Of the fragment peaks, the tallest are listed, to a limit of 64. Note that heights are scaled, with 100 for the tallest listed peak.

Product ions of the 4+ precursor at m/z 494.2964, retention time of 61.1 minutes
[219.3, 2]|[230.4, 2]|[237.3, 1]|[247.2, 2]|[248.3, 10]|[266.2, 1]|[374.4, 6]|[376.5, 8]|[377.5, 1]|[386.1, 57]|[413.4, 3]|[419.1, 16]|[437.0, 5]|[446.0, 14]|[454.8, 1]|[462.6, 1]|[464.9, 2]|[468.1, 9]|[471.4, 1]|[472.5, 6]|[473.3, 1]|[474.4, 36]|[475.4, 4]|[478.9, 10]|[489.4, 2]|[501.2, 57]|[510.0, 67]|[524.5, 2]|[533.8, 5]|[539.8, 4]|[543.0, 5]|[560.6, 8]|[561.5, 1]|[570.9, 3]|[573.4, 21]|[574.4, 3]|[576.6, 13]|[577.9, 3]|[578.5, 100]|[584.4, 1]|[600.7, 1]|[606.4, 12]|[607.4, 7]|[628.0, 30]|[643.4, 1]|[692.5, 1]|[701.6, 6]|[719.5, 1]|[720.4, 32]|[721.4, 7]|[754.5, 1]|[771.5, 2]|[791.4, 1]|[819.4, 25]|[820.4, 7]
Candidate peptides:
- [+229.1629]-RN[+0.9840]PRTTQHPLALLAR, 25%
- [+229.1629]-R[+0.9840]NPRTTQHPLALLAR, 10%
- something unlisted, 65%
Measured neutral mass: 1973.156 Da
Ion assignments, assuming the first:
y9²⁺ 510.0
b1 386.1
b2 501.2
y8²⁺ 446.0
b6²⁺ 478.9

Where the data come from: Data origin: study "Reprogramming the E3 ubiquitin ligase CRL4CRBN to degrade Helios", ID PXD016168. The sample was obtained from Homo sapiens. The sample: run type: fraction series; strain: Jurkat; material: cells; health: T-cell acute lymphoblastic leukemia cell line; time: 4 hours; tmt channels: vehicle (DMSO) x3, ALV1 1 µM, ALV2 1 µM; fraction: 2. The digestion used trypsin. Recorded with CID fragmentation (instrument: Orbitrap Fusion Lumos). Fragment tolerance: 0.5 m/z.